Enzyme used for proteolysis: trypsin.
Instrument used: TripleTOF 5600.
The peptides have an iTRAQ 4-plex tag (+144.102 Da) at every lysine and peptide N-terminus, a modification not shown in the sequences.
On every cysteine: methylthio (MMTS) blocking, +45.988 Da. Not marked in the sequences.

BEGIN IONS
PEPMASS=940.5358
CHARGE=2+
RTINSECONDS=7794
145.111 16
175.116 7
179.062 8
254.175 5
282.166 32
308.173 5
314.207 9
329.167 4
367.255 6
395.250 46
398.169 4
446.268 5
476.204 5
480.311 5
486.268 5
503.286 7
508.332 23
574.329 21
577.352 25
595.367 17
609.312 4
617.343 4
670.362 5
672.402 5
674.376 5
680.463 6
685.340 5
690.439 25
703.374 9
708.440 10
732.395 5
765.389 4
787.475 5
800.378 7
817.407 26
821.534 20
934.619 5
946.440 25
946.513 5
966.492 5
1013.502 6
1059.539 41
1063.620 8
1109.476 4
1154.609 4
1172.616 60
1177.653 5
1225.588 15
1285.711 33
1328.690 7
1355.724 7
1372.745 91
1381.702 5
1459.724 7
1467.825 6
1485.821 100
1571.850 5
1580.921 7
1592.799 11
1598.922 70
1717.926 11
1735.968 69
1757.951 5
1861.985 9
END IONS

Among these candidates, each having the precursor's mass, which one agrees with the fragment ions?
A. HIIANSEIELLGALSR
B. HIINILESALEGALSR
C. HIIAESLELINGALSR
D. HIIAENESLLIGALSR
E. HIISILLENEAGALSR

E
b and y ion matches: 9 for A, 9 for B, 10 for C, 9 for D and 19 for E.

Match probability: 99%
Assigned peaks: 1485.821 (y14), 1372.745 (y13), 1598.922 (y15), 1172.616 (y11), 395.250 (b2), 1059.539 (y10), 1285.711 (y12), 282.166 (b1), 817.407 (y8), 577.352 (b4-H2O), 690.439 (b5-H2O), 508.332 (b3), 574.329 (y6), 821.534 (b6), 595.367 (b4), 708.440 (b5), 703.374 (y7), 314.207 (internal IIS), 1355.724 (y13-NH3), 1580.921 (y15-H2O), 800.378 (y8-NH3), 175.116 (y1), 503.286 (y5), 1467.825 (y14-H2O), 367.255 (a2), 254.175 (a1), 446.268 (y4), 934.619 (b7), 486.268 (y5-NH3), 1154.609 (y11-H2O)